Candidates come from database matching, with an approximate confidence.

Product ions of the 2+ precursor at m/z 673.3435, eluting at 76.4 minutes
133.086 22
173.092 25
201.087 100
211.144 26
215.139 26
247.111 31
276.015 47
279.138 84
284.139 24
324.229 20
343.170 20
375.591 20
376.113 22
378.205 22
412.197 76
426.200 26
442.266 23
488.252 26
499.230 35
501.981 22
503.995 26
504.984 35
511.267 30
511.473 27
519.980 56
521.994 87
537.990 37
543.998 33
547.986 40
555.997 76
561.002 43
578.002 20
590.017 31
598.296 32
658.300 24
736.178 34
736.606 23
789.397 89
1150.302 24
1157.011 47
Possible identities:
#1 AEVGLSPWQVM(ox)L (confidence 0.90)
Molecular formula: C61H96N14O18S; Calculated mass: 1344.6748 Da; Mass error: -1.7 ppm; Share of listed intensity explained: 37%; Bond coverage: 4 of 11; From protein: Prothrombin (F2, P00735); Location: 373-384; Precursor neutral mass: 1344.672 Da; Residues the ladder does not order: A1-E2, V3-S6, P7-Q9, M11-L12
Fragment annotation:
* 173.092 = a2
* 201.087 = b2
* 215.139 = y2-CH4SO
* 279.138 = y2
* 378.205 = y3
* 412.197 = internal PWQ
* 442.266 = y4-CH4SO
* 488.252 = y4-H2O
* 499.230 = internal SPWQ
* 511.267 = internal PWQV
* 658.300 = internal PWQVM(ox)
* 789.397 = y6

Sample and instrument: The sample was taken from Homo sapiens. No enzymatic digestion preceded the measurement of these peptides.